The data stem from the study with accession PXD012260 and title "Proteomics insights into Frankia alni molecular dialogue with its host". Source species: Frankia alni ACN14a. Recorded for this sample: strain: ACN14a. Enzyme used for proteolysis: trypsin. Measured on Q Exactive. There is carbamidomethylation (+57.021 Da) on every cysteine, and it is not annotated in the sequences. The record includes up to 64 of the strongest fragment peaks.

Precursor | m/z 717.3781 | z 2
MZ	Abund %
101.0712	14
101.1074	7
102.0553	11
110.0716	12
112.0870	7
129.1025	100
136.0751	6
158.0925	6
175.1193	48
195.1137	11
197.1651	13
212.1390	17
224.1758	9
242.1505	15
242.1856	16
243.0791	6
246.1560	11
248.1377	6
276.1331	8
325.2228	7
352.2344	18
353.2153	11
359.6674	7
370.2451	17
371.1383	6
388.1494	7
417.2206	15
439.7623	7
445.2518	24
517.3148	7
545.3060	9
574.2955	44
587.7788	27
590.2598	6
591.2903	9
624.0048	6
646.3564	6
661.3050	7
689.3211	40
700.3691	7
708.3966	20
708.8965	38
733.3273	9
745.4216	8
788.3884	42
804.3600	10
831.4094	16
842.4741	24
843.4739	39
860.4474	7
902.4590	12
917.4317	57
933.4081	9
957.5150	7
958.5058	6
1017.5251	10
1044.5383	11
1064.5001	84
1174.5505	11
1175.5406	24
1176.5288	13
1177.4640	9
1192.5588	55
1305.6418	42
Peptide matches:
* KLQFEVDEAQAR (90%)
Formula: C62H100N18O21 | Monoisotopic mass: 1432.7310 Da | Mass error: +7.4 ppm | Bond coverage: 10 of 11 | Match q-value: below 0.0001 | Taxon: Frankia alni | Observed mass: 1432.742 Da
Assigned peaks: y9 at 1064.5001 | y8 at 917.4317 | y10 at 1192.5588 | y1 at 175.1193 | y5 at 574.2955 | y7 at 788.3884 | y11 at 1305.6418 | y6 at 689.3211 | y10-H2O++ at 587.7788 | y4 at 445.2518 | y10-NH3 at 1175.5406 | b3-H2O at 352.2344 | b3 at 370.2451 | b2 at 242.1856 | LQ internal at 242.1505 | immonium Q at 101.0712 | y10-H2O at 1174.5505 | immonium E at 102.0553 | b3-NH3 at 353.2153 | y2 at 246.1560 | b2-H2O at 224.1758 | QF internal at 276.1331 | b6 at 745.4216 | a1 at 101.1074 | b7 at 860.4474 | b4 at 517.3148 | immonium R-NH3 at 112.0870 | b5 at 646.3564 | QF-CO internal at 248.1377 | y1-NH3 at 158.0925